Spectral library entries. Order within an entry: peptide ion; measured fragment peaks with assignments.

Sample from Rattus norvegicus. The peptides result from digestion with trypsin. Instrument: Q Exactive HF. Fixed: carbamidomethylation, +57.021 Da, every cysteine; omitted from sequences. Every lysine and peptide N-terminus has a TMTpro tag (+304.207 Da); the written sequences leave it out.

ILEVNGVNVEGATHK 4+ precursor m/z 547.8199
110.071,6 = imm. H
144.077,2 = internal NG-28
169.097,3
172.072,7 = internal NG
183.113,4
186.124,12 = internal VN-28
197.092,2
201.123,2
214.119,11 = internal VN
226.119,7
230.170,3
254.114,2
271.140,10 = internal VNG
305.214,9 = tag ion
325.187,5
343.161,3 = internal EVN
350.146,2
368.156,2
385.183,2 = internal NGVN
388.288,5
390.304,9 = a1
400.183,2 = internal EVNG
418.299,43 = b1
451.320,29 = y1
467.223,2
503.388,2 = a2
531.383,41 = b2
571.317,2 = y8-18^2+
588.379,36 = y2
632.430,8 = a3
659.424,2
660.425,100 = b3
689.427,24 = y3
731.500,3 = a4
741.482,4 = b4-18
759.494,22 = b4
760.455,2
760.463,3 = y4
776.520,3
799.475,4 = y5-18
817.485,34 = y5
873.536,5 = b5
912.545,5 = b6-18
928.517,15 = y6-18
930.558,20 = b6
946.527,35 = y6
956.512,4
1003.516,6
1027.587,2 = y7-18
1045.596,16 = y7
1055.579,6
1125.589,2
1142.615,7 = y8-17
1155.595,2
1159.639,39 = y8
1170.608,4
1258.707,5 = y9
1273.647,2
1297.714,2 = y10-18
1315.729,11 = y10
1325.713,3
1394.729,4
1412.746,5 = y11-17
1429.772,9 = y11
Certainty: confident